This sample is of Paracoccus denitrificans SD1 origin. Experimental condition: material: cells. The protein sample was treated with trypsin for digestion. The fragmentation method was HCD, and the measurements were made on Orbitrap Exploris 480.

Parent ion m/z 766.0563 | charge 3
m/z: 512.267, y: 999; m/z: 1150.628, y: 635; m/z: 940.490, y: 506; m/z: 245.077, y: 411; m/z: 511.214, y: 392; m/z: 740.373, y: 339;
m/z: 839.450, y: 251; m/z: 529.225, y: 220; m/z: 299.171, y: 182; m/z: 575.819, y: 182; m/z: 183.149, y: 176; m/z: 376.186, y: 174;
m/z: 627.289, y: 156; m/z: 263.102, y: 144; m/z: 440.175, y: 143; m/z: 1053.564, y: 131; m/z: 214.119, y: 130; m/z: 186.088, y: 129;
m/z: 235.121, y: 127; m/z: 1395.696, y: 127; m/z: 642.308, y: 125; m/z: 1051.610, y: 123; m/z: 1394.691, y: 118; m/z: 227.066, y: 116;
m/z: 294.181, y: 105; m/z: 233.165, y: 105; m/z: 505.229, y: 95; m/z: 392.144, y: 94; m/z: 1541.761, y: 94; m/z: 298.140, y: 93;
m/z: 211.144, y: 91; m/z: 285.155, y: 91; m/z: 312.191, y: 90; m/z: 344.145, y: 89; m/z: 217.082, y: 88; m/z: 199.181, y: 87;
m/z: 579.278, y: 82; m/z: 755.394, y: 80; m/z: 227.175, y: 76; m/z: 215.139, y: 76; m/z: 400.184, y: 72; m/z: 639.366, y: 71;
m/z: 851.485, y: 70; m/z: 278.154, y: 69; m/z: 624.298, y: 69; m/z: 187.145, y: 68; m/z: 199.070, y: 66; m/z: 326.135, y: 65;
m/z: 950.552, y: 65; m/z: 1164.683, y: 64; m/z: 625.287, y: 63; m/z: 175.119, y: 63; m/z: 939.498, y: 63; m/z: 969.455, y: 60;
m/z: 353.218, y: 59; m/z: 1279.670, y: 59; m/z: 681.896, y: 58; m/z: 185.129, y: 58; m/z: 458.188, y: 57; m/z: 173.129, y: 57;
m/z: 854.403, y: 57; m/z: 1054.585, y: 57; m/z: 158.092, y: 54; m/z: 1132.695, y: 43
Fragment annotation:
mz,ion
278.154,y(2) +MK
512.267,y(4) +PH
627.289,y(5) +D
740.373,y(6) +I
839.450,y(7) +V
940.490,y(8) +T
1053.564,y(9) +L
1150.628,y(10) +P
575.819,y(10)++
1279.670,y(11) +E
1394.691,y(12) +D
1541.761,y(13) +F
245.077,b(2) +ED
344.145,b(3) +V
458.188,b(4) +N
529.225,b(5) +A
642.308,b(6) +I
755.394,b(7) +L
227.066,b(2)-H2O
326.135,b(3)-H2O
440.175,b(4)-H2O
511.214,b(5)-H2O
624.298,b(6)-H2O
625.287,b(6)-NH3
217.082,a(2)
158.092,internal NA-CO
183.149,internal PL-CO
185.129,internal AI
186.088,internal NA
187.145,internal LT-CO
199.181,internal IL-CO
211.144,internal PL
214.119,internal VN
215.139,internal LT
227.175,internal IL
263.102,internal FD
285.155,internal VNA
294.181,internal PLT-H2O
299.171,internal NAI
312.191,internal PLT
376.186,internal LFD
392.144,internal FDE
400.184,internal DVNA
505.229,internal LFDE
639.366,internal PLTVID
1395.696,y(12) iso1
Top hit: EDVNAILFDEPLTVIDPHMK
ID confidence: very high
Calculated monoisotopic mass: 2295.1457 Da
Matched intensity: 85%
Protein match: Carbohydrate ABC transporter ATP-binding protein, CUT1 family (Pden_4391, A1BAB1)
Protein positions: 163-182
Taxon: Paracoccus denitrificans
Observed mass: 2295.147 Da